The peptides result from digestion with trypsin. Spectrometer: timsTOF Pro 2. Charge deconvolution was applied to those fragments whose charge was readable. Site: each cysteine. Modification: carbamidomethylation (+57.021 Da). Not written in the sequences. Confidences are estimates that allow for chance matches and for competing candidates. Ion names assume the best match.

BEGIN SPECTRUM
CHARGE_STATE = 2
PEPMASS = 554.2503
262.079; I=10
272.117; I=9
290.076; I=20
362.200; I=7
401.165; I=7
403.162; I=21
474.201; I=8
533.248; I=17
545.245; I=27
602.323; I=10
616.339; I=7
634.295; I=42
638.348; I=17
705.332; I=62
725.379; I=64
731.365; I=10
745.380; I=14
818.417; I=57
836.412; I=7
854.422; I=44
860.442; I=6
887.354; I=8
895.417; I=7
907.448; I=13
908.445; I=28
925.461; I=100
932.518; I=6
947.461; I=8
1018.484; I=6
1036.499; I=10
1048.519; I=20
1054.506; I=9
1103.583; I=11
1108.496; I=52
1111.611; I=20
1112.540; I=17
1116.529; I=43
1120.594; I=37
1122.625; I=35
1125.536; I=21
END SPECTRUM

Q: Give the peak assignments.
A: y4 (533.248); y5 (634.295); y6 (705.332); y7 (818.417); y8 (947.461); b2 (290.076); b3 (403.162); b4 (474.201); precursor-H2O^2 (545.245)

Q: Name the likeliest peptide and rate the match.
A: CELATCTPR
Estimated confidence: 99%

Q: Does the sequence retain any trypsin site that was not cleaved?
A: None.

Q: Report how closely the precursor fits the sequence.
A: The computed m/z is 554.2497; the error is therefore +1.1 ppm.

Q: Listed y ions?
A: y4, y5, y6, y7 and y8.

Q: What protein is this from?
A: Homeobox protein Meis1 (Meis1, Q60954), residues 94 to 102 (shared; other genes: 1).